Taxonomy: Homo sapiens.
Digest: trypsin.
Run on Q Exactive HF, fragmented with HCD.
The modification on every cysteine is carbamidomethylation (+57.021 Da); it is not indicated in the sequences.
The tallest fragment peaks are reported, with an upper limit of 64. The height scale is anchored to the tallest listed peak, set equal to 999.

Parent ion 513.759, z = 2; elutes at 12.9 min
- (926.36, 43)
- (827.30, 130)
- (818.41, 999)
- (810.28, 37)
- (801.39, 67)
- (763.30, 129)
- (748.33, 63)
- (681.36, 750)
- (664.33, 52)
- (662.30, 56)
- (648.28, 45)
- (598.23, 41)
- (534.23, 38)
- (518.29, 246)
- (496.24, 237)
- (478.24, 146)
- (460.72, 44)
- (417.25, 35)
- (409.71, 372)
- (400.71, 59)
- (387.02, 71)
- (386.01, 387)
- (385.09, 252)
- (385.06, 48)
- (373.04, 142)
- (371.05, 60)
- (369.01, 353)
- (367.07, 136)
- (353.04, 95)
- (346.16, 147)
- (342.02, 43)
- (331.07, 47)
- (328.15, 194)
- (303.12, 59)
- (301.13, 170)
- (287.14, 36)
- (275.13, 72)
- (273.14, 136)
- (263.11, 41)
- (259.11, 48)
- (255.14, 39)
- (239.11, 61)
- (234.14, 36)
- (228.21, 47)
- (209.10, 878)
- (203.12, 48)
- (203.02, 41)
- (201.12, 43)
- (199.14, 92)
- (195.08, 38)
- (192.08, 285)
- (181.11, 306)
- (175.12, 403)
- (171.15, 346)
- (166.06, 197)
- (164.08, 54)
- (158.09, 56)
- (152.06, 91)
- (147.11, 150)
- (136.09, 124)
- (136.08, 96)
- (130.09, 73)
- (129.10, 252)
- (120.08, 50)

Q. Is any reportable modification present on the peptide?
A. No, none to report.

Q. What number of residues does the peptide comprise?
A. 8 residues in total.

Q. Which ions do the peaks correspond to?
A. y1 = 175.12, y3 = 417.25, y4 = 518.29, y5 = 681.36, y6 = 818.41, y6^2 = 409.71, y7^2 = 478.24, b2 = 209.10, b3 = 346.16, y1-NH3 = 158.09, y2-NH3 = 287.14, y5-NH3 = 664.33, y6-NH3 = 801.39, y6-H2O^2 = 400.71, b3-H2O = 328.15, a2 = 181.11, internal-HY-CO = 273.14, internal-HH = 275.13, internal-HY = 301.13, immonium Y = 136.08

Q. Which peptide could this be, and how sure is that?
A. AHHYTIER
Confidence: high
Other possibilities: none

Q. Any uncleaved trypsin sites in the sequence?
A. Zero.

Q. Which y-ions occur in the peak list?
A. y1, y3, y4, y5, y6 and y7.

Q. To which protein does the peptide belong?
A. Tyrosine-protein kinase SYK (SYK, P43405), residues 61 to 68.

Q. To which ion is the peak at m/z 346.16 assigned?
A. m/z 346.16 is labelled b3, which refers to the first 3 residues (AHH), charge 1+.